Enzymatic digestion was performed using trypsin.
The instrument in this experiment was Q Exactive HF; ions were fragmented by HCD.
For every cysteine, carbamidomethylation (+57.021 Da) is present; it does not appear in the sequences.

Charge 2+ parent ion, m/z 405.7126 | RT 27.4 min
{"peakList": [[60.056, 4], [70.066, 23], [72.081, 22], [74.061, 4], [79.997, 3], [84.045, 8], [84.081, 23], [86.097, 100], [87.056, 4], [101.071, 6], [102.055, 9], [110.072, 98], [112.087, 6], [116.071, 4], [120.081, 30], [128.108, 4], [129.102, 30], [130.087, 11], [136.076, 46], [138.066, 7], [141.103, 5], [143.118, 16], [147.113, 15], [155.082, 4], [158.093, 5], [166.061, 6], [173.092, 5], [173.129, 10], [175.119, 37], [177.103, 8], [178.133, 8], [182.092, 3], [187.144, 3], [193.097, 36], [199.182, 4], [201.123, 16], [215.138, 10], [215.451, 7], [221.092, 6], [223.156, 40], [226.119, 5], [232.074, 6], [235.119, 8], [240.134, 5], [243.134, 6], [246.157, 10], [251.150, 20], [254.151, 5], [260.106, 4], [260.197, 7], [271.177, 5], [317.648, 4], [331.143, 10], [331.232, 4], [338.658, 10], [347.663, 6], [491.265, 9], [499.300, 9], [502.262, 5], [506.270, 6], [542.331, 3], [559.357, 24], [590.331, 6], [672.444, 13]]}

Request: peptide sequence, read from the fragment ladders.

Neutral mass 809.411 Da (precursor m/z 405.7126, 2+).

y series, reading in from the C-terminus, initial value water plus a proton (19.018):
y1 147.113: +128.095 = K
y2 260.197: +113.084 = L/I
y3 331.232: +71.035 = A
y4 491.265: +160.033 = C(+57.02)
y5 590.331: +99.066 = V
From the end of the y ladder to the whole peptide (MH+): 220.09 = a gap (could be G + Y, in either order)

Together the steps give <gap 220.09>VCALK, with each open stretch written as its mass. Leu and Ile weigh the same, so both are written L.

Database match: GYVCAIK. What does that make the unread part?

220.09 = GY (calculated 220.085)
The whole peptide comes to 809.411 Da, against 809.411 measured.

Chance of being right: 95%
Ion assignments:
  147.113 y1
  260.197 y2
  331.232 y3
  491.265 y4
  590.331 y5
  221.092 b2
  129.102 y1-H2O
  130.087 y1-NH3
  193.097 a2
  331.143 int(VCA)
  72.081 immonium V
  84.081 immonium K-NH3
  86.097 immonium L/I
  136.076 immonium Y